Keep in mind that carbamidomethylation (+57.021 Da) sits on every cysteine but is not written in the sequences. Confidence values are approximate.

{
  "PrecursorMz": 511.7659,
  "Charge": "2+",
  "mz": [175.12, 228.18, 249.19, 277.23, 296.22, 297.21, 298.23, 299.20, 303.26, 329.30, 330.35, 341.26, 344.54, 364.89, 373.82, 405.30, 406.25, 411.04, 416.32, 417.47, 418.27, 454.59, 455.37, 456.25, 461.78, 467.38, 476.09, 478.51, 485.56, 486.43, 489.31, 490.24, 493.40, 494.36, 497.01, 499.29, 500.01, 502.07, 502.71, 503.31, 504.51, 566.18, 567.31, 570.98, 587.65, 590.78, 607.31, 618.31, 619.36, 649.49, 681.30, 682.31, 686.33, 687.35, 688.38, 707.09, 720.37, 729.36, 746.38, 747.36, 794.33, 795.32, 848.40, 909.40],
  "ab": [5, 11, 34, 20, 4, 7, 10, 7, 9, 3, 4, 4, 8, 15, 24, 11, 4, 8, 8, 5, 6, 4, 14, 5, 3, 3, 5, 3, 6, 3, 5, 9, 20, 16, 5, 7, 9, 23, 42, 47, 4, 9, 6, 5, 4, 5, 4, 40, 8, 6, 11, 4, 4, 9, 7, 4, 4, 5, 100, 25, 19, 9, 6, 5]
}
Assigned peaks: 175.12: y1 +R, 303.26: y2 +Q, 416.32: y3 +I, 503.31: y4 +S, 618.31: y5 +D, 746.38: y6 +Q, 373.82: y6++, 909.40: y7 +Y, 455.37: y7++, 277.23: b2 +LY, 405.30: b3 +Q, 607.31: b5 +DS, 720.37: b6 +I, 848.40: b7 +Q, 729.36: y6-NH3, 364.89: y6-H2O++, 249.19: a2, 502.71: parent-H2O++, 504.51: y4 13C, 619.36: y5 13C, 747.36: y6 13C
Putative IDs:
1. LYQDSIQR (confidence 99%)
Modified residues: none | Chemical formula: C44H71N13O15 | Theoretical neutral mass: 1021.5193 Da | Error: -2.0 ppm | Matched intensity: 58% | Cleavages seen: 7 of 7 | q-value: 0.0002 | Residues the ladder does not order: none

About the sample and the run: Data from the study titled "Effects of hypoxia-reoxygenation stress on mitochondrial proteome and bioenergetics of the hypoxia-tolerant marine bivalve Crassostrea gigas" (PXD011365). The sample was taken from Magallana gigas. Recorded for this sample: material: gill mitochondria; extract: phosphoprotein-enriched mitochondrial proteins. The protease here was trypsin. The fragment scans are low resolution (about ±0.5 m/z).